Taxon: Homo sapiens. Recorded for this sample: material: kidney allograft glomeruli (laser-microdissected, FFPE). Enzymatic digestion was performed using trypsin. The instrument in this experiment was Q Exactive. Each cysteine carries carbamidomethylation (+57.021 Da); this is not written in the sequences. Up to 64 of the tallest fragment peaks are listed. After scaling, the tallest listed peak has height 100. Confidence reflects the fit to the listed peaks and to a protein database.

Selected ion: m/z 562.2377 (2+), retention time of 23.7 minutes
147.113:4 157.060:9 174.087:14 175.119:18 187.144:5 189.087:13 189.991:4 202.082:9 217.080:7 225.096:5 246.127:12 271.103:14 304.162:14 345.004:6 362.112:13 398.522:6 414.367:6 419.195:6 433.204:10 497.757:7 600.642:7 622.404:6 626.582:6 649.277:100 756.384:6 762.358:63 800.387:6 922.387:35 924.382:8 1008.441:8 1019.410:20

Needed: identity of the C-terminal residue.
Arginine [R].

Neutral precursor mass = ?
The expression (m/z − 1.00728) × 2 evaluates to 1122.461 Da.

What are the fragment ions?
m/z 175.119: y1
m/z 304.162: y2
m/z 433.204: y3
m/z 649.277: y5
m/z 762.358: y6
m/z 922.387: y7
m/z 202.082: b2
m/z 362.112: b3
m/z 174.087: a2
m/z 189.087: int(SE-CO)
m/z 217.080: int(SE)

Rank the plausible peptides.
1. NSCISEEER (prob. 99%)

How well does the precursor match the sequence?
The error is -0.3 ppm relative to the theoretical m/z of 562.2379.

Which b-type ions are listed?
b2 and b3.

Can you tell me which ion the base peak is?
The ion observed at m/z 649.277 is y5. It represents the last 5 residues (SEEER), charge 1+.

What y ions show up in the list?
y1, y2, y3, y5, y6 and y7.